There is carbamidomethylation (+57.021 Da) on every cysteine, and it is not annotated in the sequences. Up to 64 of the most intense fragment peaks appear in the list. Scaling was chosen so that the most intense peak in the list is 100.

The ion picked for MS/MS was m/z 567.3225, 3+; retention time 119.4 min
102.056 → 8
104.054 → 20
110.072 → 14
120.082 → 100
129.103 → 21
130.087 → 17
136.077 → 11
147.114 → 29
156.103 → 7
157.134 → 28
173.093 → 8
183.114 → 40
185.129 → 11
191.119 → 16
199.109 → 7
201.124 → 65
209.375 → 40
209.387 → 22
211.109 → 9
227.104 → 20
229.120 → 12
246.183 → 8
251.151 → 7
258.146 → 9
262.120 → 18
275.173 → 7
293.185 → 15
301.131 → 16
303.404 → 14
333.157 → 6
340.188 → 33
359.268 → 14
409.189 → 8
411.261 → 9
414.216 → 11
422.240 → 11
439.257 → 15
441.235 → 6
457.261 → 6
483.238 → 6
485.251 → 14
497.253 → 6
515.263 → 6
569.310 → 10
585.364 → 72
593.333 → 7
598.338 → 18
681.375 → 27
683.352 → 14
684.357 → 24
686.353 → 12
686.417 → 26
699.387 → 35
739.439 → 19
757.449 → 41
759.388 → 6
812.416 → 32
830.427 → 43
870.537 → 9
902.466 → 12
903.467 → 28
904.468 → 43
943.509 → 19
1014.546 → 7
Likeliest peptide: AIYHLTMLATPELVK
Chance of being right: 0.99
Close rivals: none
PTMs: none; Molecular formula: C79H130N18O21S; Error: +4.6 ppm; Explained intensity: 56%; Order not fixed by the main ion series: A1-I2, Y3-H4, P11-E12
Fragment matches: imm(E) at 102.056, imm(M) at 104.054, imm(H) at 110.072, y1-H2O at 129.103, y1-NH3 at 130.087, imm(Y) at 136.077, y1 at 147.114, a2 at 157.134, internal-AT at 173.093, b2 at 185.129, internal-TP at 199.109, internal-PE at 227.104, y2 at 246.183, internal-HL at 251.151, y5++ at 293.185, internal-YH at 301.131, internal-PEL at 340.188, y3 at 359.268, internal-IYH at 414.216, internal-PELV at 439.257, internal-TPEL at 441.235, a4 at 457.261, internal-HLTM at 483.238, b4 at 485.251, internal-YHLT at 515.263, y5 at 585.364, b5 at 598.338, b6-H2O at 681.375, y6 at 686.417, b6 at 699.387, y7-H2O at 739.439, y7 at 757.449, b7-H2O at 812.416, b7 at 830.427, y8 at 870.537, b8 at 943.509, b9 at 1014.546

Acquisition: Organism of origin: Drosophila melanogaster. Proteolytic enzyme: trypsin. Fragmented using HCD.